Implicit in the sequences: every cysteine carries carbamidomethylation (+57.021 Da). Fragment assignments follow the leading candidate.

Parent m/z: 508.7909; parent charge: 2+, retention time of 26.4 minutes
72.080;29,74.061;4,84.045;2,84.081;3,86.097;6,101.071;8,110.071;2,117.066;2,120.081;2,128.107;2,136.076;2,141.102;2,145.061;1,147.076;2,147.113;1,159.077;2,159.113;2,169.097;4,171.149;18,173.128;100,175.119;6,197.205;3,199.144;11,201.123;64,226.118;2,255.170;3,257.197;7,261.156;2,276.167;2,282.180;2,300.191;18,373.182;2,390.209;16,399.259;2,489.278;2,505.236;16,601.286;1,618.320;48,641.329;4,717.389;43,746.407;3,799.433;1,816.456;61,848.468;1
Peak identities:
175.119	y1
276.167	y2
390.209	y3
505.236	y4
618.320	y5
717.389	y6
816.456	y7
201.123	b2
300.191	b3
399.259	b4
373.182	y3-NH3
799.433	y7-NH3
282.180	b3-H2O
74.061	a1
173.128	a2
171.149	int(VV-CO)
199.144	int(VV)
72.080	imm V
86.097	imm L/I
Sequence: TVVVLDNTR - confident
Precursor mass error: +1.0 ppm | Intensity explained: 88% | Bond coverage: 7 of 8 | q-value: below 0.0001 | Protein match: Uncharacterized protein (SMACR_01296, A0A8S8ZXU3) | Residues: 230-238 | Species: Sordaria macrospora

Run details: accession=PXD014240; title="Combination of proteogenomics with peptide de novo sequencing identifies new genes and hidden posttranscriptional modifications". Species of origin: Sordaria macrospora. Cleavage enzyme: trypsin.